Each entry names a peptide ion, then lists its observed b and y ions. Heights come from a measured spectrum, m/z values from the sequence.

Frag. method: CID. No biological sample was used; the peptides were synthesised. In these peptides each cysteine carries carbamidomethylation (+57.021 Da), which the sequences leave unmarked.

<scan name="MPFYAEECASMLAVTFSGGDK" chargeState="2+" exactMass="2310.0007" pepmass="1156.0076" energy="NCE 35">
<mzs>376.1689 376.1827 463.2147 539.2322 563.2841 610.2694 610.2831 642.3187 711.3308 722.3340 739.3120 786.8553 810.3992 851.3766 868.3546 881.4363 968.4268 994.5204 1028.3853 1090.4874 1099.4224 1125.5609 1186.4543 1212.5929 1283.6300 1317.4949 1430.5789 1443.6606 1501.6160 1572.7032 1600.6844 1701.7321 1701.7458 1772.7830 1848.8005 1935.8325 1935.8463 1992.8540</mzs>
<intensities>9 9 21 6 1 29 29 2 100 2 12 2 49 3 15 74 10 46 14 25 22 83 11 52 39 16 20 41 12 37 24 34 34 30 4 9 9 1</intensities>
<label>"b3" "y4" "y5" "b4" "y11++" "b5" "y6" "y13++" "y7" "y14++" "b6" "y15++" "y8" "y16++" "b7" "y9" "y18++" "y10" "b8" "y20++" "b9" "y11" "b10" "y12" "y13" "b11" "b12" "y14" "b13" "y15" "b14" "b15" "y16" "y17" "b16" "b17" "y18" "b18"</label>
</scan>

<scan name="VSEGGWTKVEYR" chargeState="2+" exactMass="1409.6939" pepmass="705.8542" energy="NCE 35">
<mzs>316.1503 338.1823 373.1718 398.2216 423.2112 430.1932 467.2249 472.7455 491.2613 519.7720 537.2667 548.2827 566.2933 612.8040 616.2725 656.3200 694.3882 717.3203 795.4359 845.4152 944.4836 981.5153 1038.5367 1073.5262 1095.5582 1224.6007 1236.5895 1311.6328</mzs>
<intensities>1 28 1 3 1 3 31 2 6 7 1 88 38 68 8 100 34 3 54 5 18 19 16 25 22 11 9 2</intensities>
<label>"b3" "y2" "b4" "y6++" "b8++" "b5" "y3" "b9++" "y7++" "y8++" "b10++" "y9++" "y4" "y10++" "b6" "y11++" "y5" "b7" "y6" "b8" "b9" "y7" "y8" "b10" "y9" "y10" "b11" "y11"</label>
</scan>

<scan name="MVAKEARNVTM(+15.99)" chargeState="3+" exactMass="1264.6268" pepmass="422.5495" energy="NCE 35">
<mzs>166.0532 231.1162 267.1009 280.1490 302.1533 315.6676 318.6603 354.1789 366.1693 393.7182 430.2483 450.7396 480.2122 482.7477 500.2738 518.2662 550.7977 559.2908 567.8004 630.3279 636.3134 707.3505 786.4291 836.3931 999.5404</mzs>
<intensities>12 8 6 1 1 1 1 1 1 1 1 2 1 1 18 100 45 5 34 1 1 1 1 1 1</intensities>
<label>"y1" "b2" "y2" "b5++" "b3" "b6++" "y5++" "y6++" "y3" "b7++" "b4" "b8++" "y4" "y8++" "b9++" "y9++" "b10++" "b5" "y10++" "b6" "y5" "y6" "b7" "y7" "b9"</label>
</scan>

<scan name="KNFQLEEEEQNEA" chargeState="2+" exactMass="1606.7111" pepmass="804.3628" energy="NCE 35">
<mzs>243.1452 333.1405 390.2136 445.2243 461.1991 518.2722 574.2669 590.2416 631.3562 638.2962 695.3177 719.2842 759.8390 760.3988 848.3268 889.4414 977.3694 1018.4840 1090.4535 1147.5266 1218.5121 1275.5852 1365.5804 1389.6281</mzs>
<intensities>1 4 1 1 3 5 1 4 14 2 11 9 100 100 9 15 10 11 6 14 2 15 1 4</intensities>
<label>"b2" "y3" "b3" "b7++" "y4" "b4" "b9++" "y5" "b5" "b10++" "b11++" "y6" "b12++" "b6" "y7" "b7" "y8" "b8" "y9" "b9" "y10" "b10" "y11" "b11"</label>
</scan>

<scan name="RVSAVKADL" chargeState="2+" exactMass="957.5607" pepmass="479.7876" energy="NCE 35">
<mzs>247.1288 256.1768 257.1608 273.1683 318.1660 321.2083 343.2088 352.2029 356.7269 401.7371 414.2403 414.2459 446.2609 513.3143 545.3293 616.3665 641.4093 703.3985 712.4464 802.4669 827.4734</mzs>
<intensities>8 1 1 1 4 1 6 1 47 1 100 100 13 55 2 1 46 1 14 2 1</intensities>
<label>"y2" "b2" "b5++" "y5++" "y3" "b6++" "b3" "y7++" "b7++" "y8++" "b8++" "b4" "y4" "b5" "y5" "y6" "b6" "y7" "b7" "y8" "b8"</label>
</scan>

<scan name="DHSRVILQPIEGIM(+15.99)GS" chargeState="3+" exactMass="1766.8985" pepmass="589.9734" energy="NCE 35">
<mzs>253.0931 298.1510 310.1067 340.1252 354.6930 411.2350 423.1908 475.2643 480.2122 496.2263 523.7907 580.3328 595.2947 609.2549 644.8541 673.3647 708.3787 722.3389 729.9068 758.4136 803.4245 819.3917 821.4628 831.9352 947.4503 949.5214 1046.5741 1060.5343 1159.6582 1345.7223</mzs>
<intensities>3 2 9 3 3 7 2 57 10 5 22 66 3 6 19 27 5 3 75 2 100 6 7 12 4 14 1 1 1 1</intensities>
<label>"b2" "b5++" "y3" "b3" "b6++" "b7++" "y4" "b8++" "y5" "b4" "b9++" "b10++" "b5" "y6" "b11++" "b12++" "b6" "y7" "b13++" "y14++" "b14++" "y8" "b7" "b15++" "y9" "b8" "b9" "y10" "b10" "b12"</label>
</scan>

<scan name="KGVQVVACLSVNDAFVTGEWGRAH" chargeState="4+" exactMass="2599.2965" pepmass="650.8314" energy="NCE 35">
<mzs>207.1290 227.1139 252.4576 271.4648 285.1921 305.1473 306.1974 338.1702 341.7159 378.1828 383.2150 387.1930 406.6935 413.2507 421.7313 440.2365 457.2174 478.2733 487.2286 506.7516 512.3191 520.2514 521.7893 549.2621 571.3235 580.2858 586.9568 611.3875 615.8044 626.3157 628.3450 640.3004 663.9794 673.3178 682.4246 685.8585 721.3770 730.3393 755.3583 772.7112 779.8735 792.0706 794.9113 812.3798 815.7496 823.3895 824.7411 842.4553 844.4454 879.9315 894.9693 913.4275 923.4800 955.5394 959.9468 995.4655 1012.4959 1042.5714 1109.5516 1141.6398 1158.5631 1159.5643 1187.6023 1230.6014 1255.6827 1370.7097 1459.6713</mzs>
<intensities>1 1 1 1 2 1 2 1 3 1 2 1 1 2 8 1 2 11 2 2 12 5 18 9 4 4 14 11 6 4 6 13 5 8 9 2 3 67 1 3 49 1 2 4 4 100 26 13 3 29 1 2 1 6 6 6 1 1 1 1 1 1 1 1 1 1 1</intensities>
<label>"b4++" "y2" "y6+++" "y7+++" "b3" "y8+++" "b6++" "y9+++" "b7++" "y6++" "y3" "y10+++" "y7++" "b4" "b8++" "y4" "y8++" "b9++" "y13+++" "y9++" "b5" "y14+++" "b10++" "y15+++" "b11++" "y10++" "y16+++" "b6" "y11++" "y5" "b12++" "y17+++" "y18+++" "y12++" "b7" "b13++" "b14++" "y13++" "y6" "y21+++" "y14++" "b22+++" "b15++" "y7" "b23+++" "y15++" "y23+++" "b8" "b16++" "y16++" "b17++" "y8" "b18++" "b9" "y17++" "y18++" "y9" "b10" "b21++" "b11" "y21++" "y10" "b22++" "y11" "b12" "b13" "y13"</label>
</scan>

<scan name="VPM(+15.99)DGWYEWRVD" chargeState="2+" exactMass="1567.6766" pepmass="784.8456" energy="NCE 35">
<mzs>233.1132 344.1638 389.2143 434.2034 459.1908 516.2123 527.2430 575.2936 613.2673 668.7926 686.7850 702.2916 704.3362 718.3268 735.3113 865.3549 867.3995 994.3975 1053.4789 1110.5004 1180.4768 1225.5272 1336.5779 1372.5626 1435.6464 1469.6155</mzs>
<intensities>1 1 8 1 8 2 1 26 1 26 14 6 22 28 100 4 20 9 5 21 4 12 1 7 1 1</intensities>
<label>"y2" "b3" "y3" "y6++" "b4" "b5" "y7++" "y4" "y9++" "b10++" "y10++" "b6" "y5" "b11++" "y11++" "b7" "y6" "b8" "y7" "y8" "b9" "y9" "b10" "y10" "b11" "y11"</label>
</scan>

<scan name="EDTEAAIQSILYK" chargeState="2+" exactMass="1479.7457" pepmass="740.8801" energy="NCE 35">
<mzs>245.0768 310.1761 346.1245 376.2211 423.2602 432.7631 468.2816 475.1671 503.8002 536.3442 546.2042 568.3215 617.2413 618.8453 623.3763 676.3588 730.3254 751.4349 858.3840 864.5189 935.5560 945.4160 1006.5931 1058.5000 1135.6357 1171.5841 1236.6835 1334.6475 1351.7103</mzs>
<intensities>1 23 2 1 38 1 1 6 1 26 13 1 27 8 62 1 24 95 18 100 94 13 58 12 13 19 6 12 1</intensities>
<label>"b2" "y2" "b3" "y6++" "y3" "y7++" "y8++" "b4" "y9++" "y4" "b5" "y10++" "b6" "y11++" "y5" "y12++" "b7" "y6" "b8" "y7" "y8" "b9" "y9" "b10" "y10" "b11" "y11" "b12" "y12"</label>
</scan>

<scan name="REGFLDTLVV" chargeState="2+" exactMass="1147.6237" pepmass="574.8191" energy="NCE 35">
<mzs>217.1547 286.1510 302.1661 330.2387 410.2034 431.2864 466.7455 490.2408 516.2797 546.3134 603.3250 659.3974 718.3519 806.4658 819.3995 863.4873 932.4836 1031.5520</mzs>
<intensities>11 1 1 1 1 1 25 1 100 10 2 1 2 1 2 1 37 5</intensities>
<label>"y2" "b2" "b5++" "y3" "b7++" "y4" "b8++" "b4" "b9++" "y5" "b5" "y6" "b6" "y7" "b7" "y8" "b8" "b9"</label>
</scan>

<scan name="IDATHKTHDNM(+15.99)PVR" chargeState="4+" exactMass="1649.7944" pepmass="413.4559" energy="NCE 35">
<mzs>137.5973 175.1190 186.1237 222.7905 229.1183 256.4731 259.6414 269.6346 274.1874 300.1554 302.1594 316.6629 329.1555 333.6821 340.5017 371.2401 374.1763 378.5160 401.2031 427.5278 442.7058 451.2227 452.7354 492.9015 493.2296 510.2489 513.2441 518.2755 538.2620 557.2771 567.2703 625.8066 632.3185 640.7880 666.3569 676.3304 689.3145 747.3454 767.4046 884.4043 985.4520 1019.4905 1133.5334</mzs>
<intensities>1 7 5 1 44 1 6 4 4 6 1 22 2 3 10 100 9 22 9 56 4 31 13 36 36 40 24 20 3 20 16 8 12 8 1 6 1 3 1 1 1 1 1</intensities>
<label>"y2++" "y1" "y3++" "b6+++" "b2" "b7+++" "y4++" "b5++" "y2" "b3" "b8+++" "y5++" "y8+++" "b6++" "b9+++" "y3" "y6++" "b10+++" "b4" "b11+++" "y7++" "y11+++" "b8++" "b13+++" "y8++" "b9++" "y13+++" "y4" "b5" "y9++" "b10++" "y10++" "y5" "b11++" "b6" "y11++" "b12++" "y6" "b7" "y7" "y8" "b9" "b10"</label>
</scan>

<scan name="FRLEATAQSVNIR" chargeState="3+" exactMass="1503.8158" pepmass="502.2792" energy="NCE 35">
<mzs>175.1190 209.1341 251.1608 273.6554 288.2030 294.6768 304.1768 309.1739 358.7061 359.6978 394.2247 395.2163 402.2459 417.2609 444.7485 459.2456 480.2671 501.3144 546.3035 552.2958 588.3464 601.3304 609.3173 617.3406 665.8593 679.3810 716.4050 718.3882 787.4421 789.4254 888.4897 917.4839 959.5269 1004.5160</mzs>
<intensities>5 1 2 1 8 9 1 1 31 10 10 53 40 1 3 100 8 1 14 14 81 3 10 12 13 3 41 28 3 28 1 6 1 1</intensities>
<label>"y1" "b3++" "y4++" "b4++" "y2" "y5++" "b2" "b5++" "y6++" "b6++" "y7++" "b7++" "y3" "b3" "y8++" "b8++" "y9++" "y4" "b4" "b10++" "y5" "y11++" "b11++" "b5" "b12++" "y12++" "y6" "b6" "y7" "b7" "y8" "b8" "y9" "b9"</label>
</scan>